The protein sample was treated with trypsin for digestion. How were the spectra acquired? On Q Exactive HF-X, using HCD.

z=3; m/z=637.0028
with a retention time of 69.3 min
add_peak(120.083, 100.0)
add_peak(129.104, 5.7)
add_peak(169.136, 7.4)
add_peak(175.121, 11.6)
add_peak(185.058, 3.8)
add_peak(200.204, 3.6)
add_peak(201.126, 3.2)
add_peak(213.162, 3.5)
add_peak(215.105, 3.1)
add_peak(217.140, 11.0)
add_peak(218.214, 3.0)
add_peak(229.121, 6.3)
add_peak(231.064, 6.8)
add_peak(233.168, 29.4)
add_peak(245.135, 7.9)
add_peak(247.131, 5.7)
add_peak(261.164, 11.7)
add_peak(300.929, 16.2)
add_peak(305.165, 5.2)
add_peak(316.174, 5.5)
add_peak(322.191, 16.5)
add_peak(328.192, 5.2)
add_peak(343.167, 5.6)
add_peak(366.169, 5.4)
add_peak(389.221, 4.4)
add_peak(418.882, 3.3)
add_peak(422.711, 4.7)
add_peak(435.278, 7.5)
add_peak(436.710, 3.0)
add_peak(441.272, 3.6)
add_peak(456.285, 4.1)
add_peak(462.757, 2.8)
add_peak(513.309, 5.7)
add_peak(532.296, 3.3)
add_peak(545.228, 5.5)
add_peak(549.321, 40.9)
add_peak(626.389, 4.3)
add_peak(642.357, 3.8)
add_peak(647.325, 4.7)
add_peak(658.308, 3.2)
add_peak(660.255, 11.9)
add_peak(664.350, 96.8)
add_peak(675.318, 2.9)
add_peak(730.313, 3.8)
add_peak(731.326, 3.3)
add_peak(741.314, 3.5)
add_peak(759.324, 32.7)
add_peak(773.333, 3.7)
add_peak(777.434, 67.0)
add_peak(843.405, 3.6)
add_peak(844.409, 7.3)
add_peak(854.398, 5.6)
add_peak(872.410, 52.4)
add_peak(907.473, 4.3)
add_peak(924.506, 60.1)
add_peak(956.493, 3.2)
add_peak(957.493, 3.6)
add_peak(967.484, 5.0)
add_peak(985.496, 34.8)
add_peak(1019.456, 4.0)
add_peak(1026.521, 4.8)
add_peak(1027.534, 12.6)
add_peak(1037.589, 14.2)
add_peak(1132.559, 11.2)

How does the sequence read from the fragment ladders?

Precursor at m/z 637.0028 and 3+, hence neutral mass 1907.987 Da.

The y-ion series, read from the C-terminus, with a start of 19.018 (water plus a proton):
y1 175.121: +156.103 = R
y2 322.191: +147.070 = F
y3 435.278: +113.087 = L/I
y4 549.321: +114.043 = N
y5 664.350: +115.029 = D
y6 777.434: +113.084 = L/I
y7 924.506: +147.072 = F
y8 1037.589: +113.083 = L/I
Remaining mass between the last y ion and MH+: 871.40 = a stretch that the mass alone does not identify

b series, read from the N-terminus, beginning at a proton (1.007):
b2 231.064: +230.057 = maybe D + D
b 545.228: +314.164 = a gap that may be K + W (this step gives no order)
b 660.255: +115.027 = D
b 759.324: +99.069 = V
b 872.410: +113.086 = L/I
b 985.496: +113.086 = L/I
b 1132.559: +147.063 = F

Result: <230.057><314.164>DVLLFLDNLFR, incomplete where a mass is shown. L stands for leucine or isoleucine, which have the same mass.

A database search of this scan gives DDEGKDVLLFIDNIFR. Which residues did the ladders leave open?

230.057 = DD (calculated 230.054)
314.164 = EGK (calculated 314.159)
Peptide mass: 1907.963 Da (calculated).

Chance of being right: 99%
Peak annotations:
120.083: imm(F)
175.121: y1
201.126: int(ID-CO)
213.162: int(VL)
215.105: int(DV)
229.121: int(ID)
231.064: b2
233.168: int(LF-CO)
261.164: int(LF)
305.165: y2-NH3
322.191: y2
328.192: int(DVL)
343.167: int(IDN)
389.221: y6++
435.278: y3
436.710: b8++
456.285: int(KDVL)
462.757: y7++
532.296: y4-NH3
545.228: b5
549.321: y4
647.325: y5-NH3
660.255: b6
664.350: y5
731.326: a7
741.314: b7-H2O
759.324: b7
777.434: y6
844.409: a8
854.398: b8-H2O
872.410: b8
907.473: y7-NH3
924.506: y7
967.484: b9-H2O
985.496: b9
1037.589: y8
1132.559: b10